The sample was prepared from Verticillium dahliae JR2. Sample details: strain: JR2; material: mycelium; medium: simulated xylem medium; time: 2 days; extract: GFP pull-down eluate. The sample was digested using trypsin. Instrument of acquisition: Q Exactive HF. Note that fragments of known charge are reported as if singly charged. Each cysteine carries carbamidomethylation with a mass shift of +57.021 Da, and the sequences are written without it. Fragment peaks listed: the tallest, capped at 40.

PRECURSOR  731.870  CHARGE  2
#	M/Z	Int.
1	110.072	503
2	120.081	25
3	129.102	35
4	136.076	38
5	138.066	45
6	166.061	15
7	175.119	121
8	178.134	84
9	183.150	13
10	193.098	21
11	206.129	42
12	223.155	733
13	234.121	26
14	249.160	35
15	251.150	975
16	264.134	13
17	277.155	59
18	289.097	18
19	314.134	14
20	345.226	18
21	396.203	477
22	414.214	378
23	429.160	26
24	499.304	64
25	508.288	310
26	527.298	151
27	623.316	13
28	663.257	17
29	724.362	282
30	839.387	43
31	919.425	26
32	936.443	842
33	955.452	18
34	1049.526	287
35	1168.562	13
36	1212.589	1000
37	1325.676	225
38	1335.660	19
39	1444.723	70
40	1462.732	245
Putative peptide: HLYLPDTDYAVR, very strong, 99%
PTMs: none; Elemental formula: C67H99N17O20; Cleavages seen: 10 of 11; Source protein: Proteasome subunit beta (BJF96_g6430, A0A2J8FPG5); Measured neutral mass: 1461.725 Da; Order taken from the database: A10-V11
Assigned peaks: y1 (175.119), y3 (345.226), y4 (508.288), y5 (623.316), y6 (724.362), y7 (839.387), y8 (936.443), y9 (1049.526), y10 (1212.589), y11 (1325.676), b2 (251.150), b3 (414.214), b4 (527.298), b8 (955.452), y8-NH3 (919.425), b3-H2O (396.203), a2 (223.155), a4 (499.304), precursor (1462.732), int LY-CO (249.160), int LY (277.155), int PDT (314.134), int PDTD (429.160), imm. H (110.072), imm. Y (136.076)